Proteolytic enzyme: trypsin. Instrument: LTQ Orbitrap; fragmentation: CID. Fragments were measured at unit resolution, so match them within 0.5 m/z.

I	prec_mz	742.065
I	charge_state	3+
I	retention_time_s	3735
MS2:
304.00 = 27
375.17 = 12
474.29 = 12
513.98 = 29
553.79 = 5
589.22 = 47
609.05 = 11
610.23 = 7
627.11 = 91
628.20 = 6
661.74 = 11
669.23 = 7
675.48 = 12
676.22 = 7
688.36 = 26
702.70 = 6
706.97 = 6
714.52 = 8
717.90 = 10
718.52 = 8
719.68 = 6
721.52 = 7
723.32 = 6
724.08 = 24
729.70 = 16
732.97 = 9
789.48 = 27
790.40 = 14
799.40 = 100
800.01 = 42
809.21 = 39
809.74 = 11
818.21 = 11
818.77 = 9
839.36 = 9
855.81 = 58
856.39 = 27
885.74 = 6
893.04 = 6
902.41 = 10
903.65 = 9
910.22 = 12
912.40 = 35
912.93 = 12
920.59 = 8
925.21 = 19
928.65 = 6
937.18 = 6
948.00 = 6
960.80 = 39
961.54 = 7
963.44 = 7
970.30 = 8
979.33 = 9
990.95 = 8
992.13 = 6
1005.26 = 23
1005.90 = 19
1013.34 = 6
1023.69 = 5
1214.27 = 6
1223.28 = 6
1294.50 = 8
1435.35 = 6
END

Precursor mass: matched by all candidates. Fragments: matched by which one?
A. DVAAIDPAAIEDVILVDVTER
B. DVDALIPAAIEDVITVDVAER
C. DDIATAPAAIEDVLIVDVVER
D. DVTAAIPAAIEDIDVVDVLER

Select B (DVDALIPAAIEDVITVDVAER). Matching b and y ions: 5 for A, 18 for B, 1 for C and 2 for D.

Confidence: 0.99
Interpreted peaks: 304.00 (y2); 375.17 (y3); 474.29 (y4); 589.22 (y5); 688.36 (y6); 789.48 (y7); 902.41 (y8); 799.40 (y15^2); 855.81 (y16^2); 912.40 (y17^2); 948.00 (y18^2); 1005.26 (y19^2); 513.98 (b5); 627.11 (b6); 724.08 (b7); 979.33 (b10); 661.74 (b13^2); 718.52 (b14^2); 818.21 (b16^2); 960.80 (b19^2); 809.21 (b16-H2O^2); 628.20 (b6 13C); 790.40 (y7 13C)